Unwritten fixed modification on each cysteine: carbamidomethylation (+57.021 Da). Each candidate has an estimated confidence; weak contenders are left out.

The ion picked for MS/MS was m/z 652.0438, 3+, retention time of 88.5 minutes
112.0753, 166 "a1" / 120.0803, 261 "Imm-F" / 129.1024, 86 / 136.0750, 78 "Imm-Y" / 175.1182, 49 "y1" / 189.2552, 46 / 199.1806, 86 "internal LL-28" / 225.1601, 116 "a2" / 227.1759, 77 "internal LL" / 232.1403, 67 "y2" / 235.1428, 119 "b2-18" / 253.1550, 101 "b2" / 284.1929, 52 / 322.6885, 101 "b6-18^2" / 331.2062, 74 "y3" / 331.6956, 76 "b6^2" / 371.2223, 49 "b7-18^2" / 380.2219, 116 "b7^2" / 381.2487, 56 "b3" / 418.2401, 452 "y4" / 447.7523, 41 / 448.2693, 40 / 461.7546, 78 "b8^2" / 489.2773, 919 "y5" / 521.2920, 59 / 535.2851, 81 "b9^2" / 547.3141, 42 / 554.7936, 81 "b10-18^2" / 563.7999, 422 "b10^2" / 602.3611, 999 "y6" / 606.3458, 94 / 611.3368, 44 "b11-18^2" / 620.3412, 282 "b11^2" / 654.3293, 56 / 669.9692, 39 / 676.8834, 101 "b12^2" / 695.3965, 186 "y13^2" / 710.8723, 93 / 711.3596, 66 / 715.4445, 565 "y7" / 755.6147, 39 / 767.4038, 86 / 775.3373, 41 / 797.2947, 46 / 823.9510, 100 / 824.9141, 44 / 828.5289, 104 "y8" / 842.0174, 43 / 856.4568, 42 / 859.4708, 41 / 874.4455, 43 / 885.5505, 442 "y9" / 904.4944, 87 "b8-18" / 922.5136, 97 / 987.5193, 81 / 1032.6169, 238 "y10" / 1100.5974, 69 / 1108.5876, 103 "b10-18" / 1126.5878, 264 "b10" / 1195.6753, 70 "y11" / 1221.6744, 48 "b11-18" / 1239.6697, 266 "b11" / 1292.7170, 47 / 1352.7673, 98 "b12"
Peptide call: [Acetyl]-PIKPSPPYFGLLLASVGR
Match confidence: 99%
Not ruled out: none
PTMs: acetylation on the N-terminus
Monoisotopic mass: 1953.1088 Da
Explained intensity: 83%
Bond coverage: 15 of 17
Organism: Homo sapiens
Precursor neutral mass: 1953.110 Da
Residues whose order the peaks leave open: P1-I2, P4-S5

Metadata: Source species: Homo sapiens. The sample was digested using trypsin. Which fragmentation method? HCD.